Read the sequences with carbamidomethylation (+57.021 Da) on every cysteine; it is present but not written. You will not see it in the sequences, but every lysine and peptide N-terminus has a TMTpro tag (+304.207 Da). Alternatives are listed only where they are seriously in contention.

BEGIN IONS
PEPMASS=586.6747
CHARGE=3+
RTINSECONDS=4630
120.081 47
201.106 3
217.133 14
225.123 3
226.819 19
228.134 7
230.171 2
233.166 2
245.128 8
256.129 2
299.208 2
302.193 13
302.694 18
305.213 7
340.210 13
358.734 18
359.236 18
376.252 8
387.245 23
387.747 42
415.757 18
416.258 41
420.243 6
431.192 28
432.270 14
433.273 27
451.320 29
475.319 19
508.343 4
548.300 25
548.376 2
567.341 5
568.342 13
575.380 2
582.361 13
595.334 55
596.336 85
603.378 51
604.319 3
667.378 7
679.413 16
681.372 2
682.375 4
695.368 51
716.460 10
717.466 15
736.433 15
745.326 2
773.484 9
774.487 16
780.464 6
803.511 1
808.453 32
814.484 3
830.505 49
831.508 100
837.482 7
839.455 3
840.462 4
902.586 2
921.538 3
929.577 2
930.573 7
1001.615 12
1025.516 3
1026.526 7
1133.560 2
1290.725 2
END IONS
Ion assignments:
y1 451.32
y2 582.36
y3 679.41
y3 2+ 340.21
y4 736.43
y5 837.48
b1 420.24
b2 548.30
b3 695.37
b4 808.45
b5 921.54
a3 667.38
int. TGP 256.13
imm(F) 120.08
cleaved tag 305.21
Candidates, best first:
1. DQFLITGPMK (prob. 0.99)
Modified residues: only the fixed ones
Elemental formula: C68[13C]14H134N14[15N]4O21S
Calculated monoisotopic mass: 1757.0043 Da
Intensity explained: 25%
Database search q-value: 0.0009
Source protein: adenosine deaminase (add, Q6MHR4)
Location: 50-59
Species: Bdellovibrio bacteriovorus
Neutral mass: 1757.002 Da
Order taken from the database: none

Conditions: Derived from Bdellovibrio bacteriovorus HD100. Sample details: strain: HD100 and K-12 MG1655; material: cell pellet; genotype: wild type; medium: Ca/HEPES buffer. The proteins underwent trypsin digestion. What were the spectra measured on? Orbitrap Fusion Lumos.